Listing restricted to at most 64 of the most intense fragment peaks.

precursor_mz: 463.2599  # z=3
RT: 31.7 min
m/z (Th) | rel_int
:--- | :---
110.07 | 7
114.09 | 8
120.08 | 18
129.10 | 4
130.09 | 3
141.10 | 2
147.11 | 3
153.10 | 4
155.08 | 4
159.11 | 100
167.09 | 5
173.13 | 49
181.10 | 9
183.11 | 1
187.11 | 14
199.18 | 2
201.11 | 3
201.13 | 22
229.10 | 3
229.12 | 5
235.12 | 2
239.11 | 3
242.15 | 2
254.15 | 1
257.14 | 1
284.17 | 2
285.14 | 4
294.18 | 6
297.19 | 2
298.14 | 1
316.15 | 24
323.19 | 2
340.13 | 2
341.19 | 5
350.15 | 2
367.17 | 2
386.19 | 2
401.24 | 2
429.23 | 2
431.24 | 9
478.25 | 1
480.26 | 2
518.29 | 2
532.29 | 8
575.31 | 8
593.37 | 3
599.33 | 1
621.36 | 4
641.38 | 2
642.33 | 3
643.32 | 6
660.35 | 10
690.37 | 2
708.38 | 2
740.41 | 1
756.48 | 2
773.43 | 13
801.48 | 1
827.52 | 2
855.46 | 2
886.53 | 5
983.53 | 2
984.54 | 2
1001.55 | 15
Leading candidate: SVSLN[Deamidated]LLQTHFK
Confidence: very strong
Modified residues: deamidation on N5
Error: +5.1 ppm
Intensity explained: 78%
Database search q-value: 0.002
Protein match: Triacylglycerol hydrolase DDHD2 (DDHD2, O94830)
Organism: Homo sapiens
Fragment ions:
- 110.07: immonium H
- 120.08: immonium F
- 129.10: y1-H2O
- 130.09: y1-NH3
- 147.11: y1
- 159.11: a2
- 173.13: int SL-CO
- 183.11: int SL-H2O
- 187.11: b2
- 201.13: int SL
- 229.12: int LN[Deamidated]
- 239.11: int TH
- 242.15: int LQ
- 257.14: int HF-CO
- 285.14: int HF
- 294.18: y2
- 298.14: int SLN[Deamidated]-H2O
- 316.15: int SLN[Deamidated]
- 367.17: int QTH
- 386.19: int THF
- 429.23: int SLN[Deamidated]L
- 431.24: y3
- 480.26: int LQTH
- 532.29: y4
- 643.32: y5-NH3
- 660.35: y5
- 773.43: y6
- 886.53: y7
- 983.53: y8-H2O
- 1001.55: y8

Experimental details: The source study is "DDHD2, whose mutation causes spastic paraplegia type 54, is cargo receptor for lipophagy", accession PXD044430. Source species: Homo sapiens. Recorded for this sample: strain: 293T; material: cell lysate; genotype: FLAG-DDHD2 overexpression; treatment: oleic acid; extract: anti-FLAG immunoprecipitation. Proteins were digested with trypsin. Tandem mass spectra were obtained on Orbitrap Fusion Lumos by means of HCD fragmentation.